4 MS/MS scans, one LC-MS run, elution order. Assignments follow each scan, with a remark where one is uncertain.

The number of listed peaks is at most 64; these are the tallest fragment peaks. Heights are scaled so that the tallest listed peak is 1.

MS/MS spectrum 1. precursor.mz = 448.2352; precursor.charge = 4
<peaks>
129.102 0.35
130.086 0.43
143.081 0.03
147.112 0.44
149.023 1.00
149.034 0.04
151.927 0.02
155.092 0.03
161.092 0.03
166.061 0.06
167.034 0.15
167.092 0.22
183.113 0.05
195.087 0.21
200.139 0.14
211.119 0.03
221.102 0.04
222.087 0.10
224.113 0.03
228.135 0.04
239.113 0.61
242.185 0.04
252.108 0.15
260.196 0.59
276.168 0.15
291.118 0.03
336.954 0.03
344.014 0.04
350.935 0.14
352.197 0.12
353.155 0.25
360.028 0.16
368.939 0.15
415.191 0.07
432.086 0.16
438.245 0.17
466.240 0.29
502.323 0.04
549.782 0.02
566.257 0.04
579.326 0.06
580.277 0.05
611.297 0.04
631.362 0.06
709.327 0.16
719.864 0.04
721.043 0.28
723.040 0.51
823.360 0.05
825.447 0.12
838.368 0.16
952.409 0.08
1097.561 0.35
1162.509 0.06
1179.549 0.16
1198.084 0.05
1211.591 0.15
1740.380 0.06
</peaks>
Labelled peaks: 147.112: y1, 260.196: y2, 502.323: y4, 631.362: y5, 825.447: y6, 1097.561: y9, 1211.591: y10, 719.864: y12^2+, 352.197: b3, 466.240: b4, 579.326: b5, 580.277: b10^2+, 129.102: y1-H2O, 130.086: y1-NH3, 242.185: y2-H2O, 438.245: a4, 353.155: int. THN, 566.257: int. H[Carbamidomethyl]ELE
Best candidate: ITHNINGNTH[Carbamidomethyl]ELEIK
How sure: strong
Observed mass: 1788.912 Da

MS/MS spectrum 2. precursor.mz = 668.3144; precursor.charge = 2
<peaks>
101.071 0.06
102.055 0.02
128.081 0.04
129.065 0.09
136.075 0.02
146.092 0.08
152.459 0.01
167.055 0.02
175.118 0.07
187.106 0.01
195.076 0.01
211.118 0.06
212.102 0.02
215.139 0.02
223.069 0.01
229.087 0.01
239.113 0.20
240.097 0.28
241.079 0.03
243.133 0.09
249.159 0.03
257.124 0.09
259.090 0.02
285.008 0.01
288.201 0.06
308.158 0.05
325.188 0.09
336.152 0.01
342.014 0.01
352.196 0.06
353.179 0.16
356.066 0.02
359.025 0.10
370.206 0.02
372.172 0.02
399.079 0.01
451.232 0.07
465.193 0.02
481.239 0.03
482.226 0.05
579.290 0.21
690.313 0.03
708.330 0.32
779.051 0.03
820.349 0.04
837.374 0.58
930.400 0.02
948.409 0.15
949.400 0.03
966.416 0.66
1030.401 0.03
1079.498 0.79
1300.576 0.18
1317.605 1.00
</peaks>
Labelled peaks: 175.118: y1, 288.201: y2, 451.232: y3, 579.290: y4, 708.330: y5, 837.374: y6, 966.416: y7, 1079.498: y8, 257.124: b2, 370.206: b3, 820.349: y6-NH3, 948.409: y7-H2O, 949.400: y7-NH3, 239.113: b2-H2O, 240.097: b2-NH3, 352.196: b3-H2O, 353.179: b3-NH3, 481.239: b4-H2O, 482.226: b4-NH3, 1030.401: b8-H2O, 101.071: a1, 215.139: int. LE-CO, 241.079: int. EE-H2O, 243.133: int. LE, 259.090: int. EE, 372.172: int. LEE, 102.055: E immonium
Best candidate: QQLEEEQM[Dioxidation]LR
How sure: strong
Observed mass: 1334.614 Da

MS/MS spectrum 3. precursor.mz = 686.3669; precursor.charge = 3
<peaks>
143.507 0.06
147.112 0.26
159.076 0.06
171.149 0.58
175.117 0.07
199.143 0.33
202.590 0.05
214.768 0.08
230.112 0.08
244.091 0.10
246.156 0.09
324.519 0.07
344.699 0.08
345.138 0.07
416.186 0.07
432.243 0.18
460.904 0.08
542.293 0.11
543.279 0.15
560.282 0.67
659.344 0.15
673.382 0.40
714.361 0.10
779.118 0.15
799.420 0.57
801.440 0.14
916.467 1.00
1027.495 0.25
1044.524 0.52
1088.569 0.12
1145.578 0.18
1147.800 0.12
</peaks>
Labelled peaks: 147.112: y1, 432.243: y3, 673.382: y5, 801.440: y6, 916.467: y7, 1044.524: y8, 1145.578: y9, 199.143: b2, 799.420: b7, 542.293: y4-H2O, 543.279: y4-NH3, 1027.495: y8-NH3, 171.149: a2, 230.112: int. QT, 244.091: int. QD, 345.138: int. TQD
Best candidate: VVDKQTQLTQDQIQE[Carbamidomethyl]VK
How sure: moderate
Observed mass: 2056.079 Da

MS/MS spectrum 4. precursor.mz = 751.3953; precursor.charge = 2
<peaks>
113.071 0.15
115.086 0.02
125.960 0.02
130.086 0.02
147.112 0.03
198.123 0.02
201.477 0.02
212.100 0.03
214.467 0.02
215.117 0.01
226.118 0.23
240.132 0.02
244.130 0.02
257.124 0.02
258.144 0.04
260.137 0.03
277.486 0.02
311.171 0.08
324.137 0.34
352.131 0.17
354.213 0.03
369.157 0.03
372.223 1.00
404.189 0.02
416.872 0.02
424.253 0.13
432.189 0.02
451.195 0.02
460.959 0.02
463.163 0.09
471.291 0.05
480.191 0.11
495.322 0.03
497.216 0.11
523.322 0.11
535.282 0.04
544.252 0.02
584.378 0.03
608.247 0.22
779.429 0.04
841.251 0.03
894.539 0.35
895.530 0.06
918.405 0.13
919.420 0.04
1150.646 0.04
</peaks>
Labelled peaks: 147.112: y1, 372.223: y3, 471.291: y4, 584.378: y5, 894.539: y8, 1150.646: y10, 352.131: b2, 480.191: b3, 608.247: b4, 918.405: b7, 130.086: y1-NH3, 258.144: y2-NH3, 354.213: y3-H2O, 463.163: b3-NH3, 544.252: b4-CH4SO, 324.137: a2, 198.123: int. QP-CO, 212.100: int. PN, 226.118: int. QP, 257.124: int. QQ, 311.171: int. PNV, 404.189: int. FQQ, 424.253: int. PNVL, 523.322: int. PNVLV
Best candidate: [Carbamidomethyl]-M[Oxidation]FQQPNVLVPQK
How sure: moderate
Observed mass: 1500.776 Da

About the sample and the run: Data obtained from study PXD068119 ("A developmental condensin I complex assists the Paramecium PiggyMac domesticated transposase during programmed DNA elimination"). Species: Paramecium tetraurelia. The digest was prepared with trypsin. Acquisition was done on timsTOF Pro 2.